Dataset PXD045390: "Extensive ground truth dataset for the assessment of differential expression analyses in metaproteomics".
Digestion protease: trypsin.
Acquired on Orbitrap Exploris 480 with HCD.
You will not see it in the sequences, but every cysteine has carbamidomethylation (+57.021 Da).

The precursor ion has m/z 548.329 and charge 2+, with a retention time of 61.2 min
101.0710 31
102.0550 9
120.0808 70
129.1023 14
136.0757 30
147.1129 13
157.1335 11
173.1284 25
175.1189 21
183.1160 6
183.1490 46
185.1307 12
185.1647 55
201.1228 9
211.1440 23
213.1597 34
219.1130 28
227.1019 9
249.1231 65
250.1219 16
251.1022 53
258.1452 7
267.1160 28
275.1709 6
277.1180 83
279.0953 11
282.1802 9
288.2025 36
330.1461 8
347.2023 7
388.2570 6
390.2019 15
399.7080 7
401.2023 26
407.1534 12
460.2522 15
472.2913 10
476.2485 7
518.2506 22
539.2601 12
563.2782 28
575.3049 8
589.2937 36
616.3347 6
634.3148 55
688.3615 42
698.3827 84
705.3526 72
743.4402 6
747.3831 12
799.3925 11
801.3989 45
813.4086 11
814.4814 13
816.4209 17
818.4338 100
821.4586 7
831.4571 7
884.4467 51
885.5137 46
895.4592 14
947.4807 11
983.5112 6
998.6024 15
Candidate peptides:
- PLAANQLIQK | high, 90%
Chemical formula: C49H86N14O14
Calculated mass: 1094.6448 Da
Share of listed intensity explained: 15%
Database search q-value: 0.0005
Order not shown by the fragments: N5-L7
Peak assignments:
101.0710 31 immonium Q
102.0550 9 none
120.0808 70 none
129.1023 14 y1-18
136.0757 30 none
147.1129 13 y1
157.1335 11 none
173.1284 25 none
175.1189 21 none
183.1160 6 none
183.1490 46 a2
185.1307 12 none
185.1647 55 none
201.1228 9 none
211.1440 23 b2
213.1597 34 none
219.1130 28 none
227.1019 9 none
249.1231 65 none
250.1219 16 none
251.1022 53 none
258.1452 7 y2-17
267.1160 28 none
275.1709 6 y2
277.1180 83 none
279.0953 11 none
282.1802 9 b3
288.2025 36 none
330.1461 8 none
347.2023 7 none
388.2570 6 y3
390.2019 15 none
399.7080 7 none
401.2023 26 none
407.1534 12 none
460.2522 15 none
472.2913 10 none
476.2485 7 none
518.2506 22 none
539.2601 12 none
563.2782 28 none
575.3049 8 none
589.2937 36 none
616.3347 6 none
634.3148 55 none
688.3615 42 none
698.3827 84 none
705.3526 72 none
743.4402 6 y6
747.3831 12 none
799.3925 11 none
801.3989 45 none
813.4086 11 none
814.4814 13 y7
816.4209 17 none
818.4338 100 none
821.4586 7 none
831.4571 7 none
884.4467 51 none
885.5137 46 y8
895.4592 14 none
947.4807 11 none
983.5112 6 none
998.6024 15 y9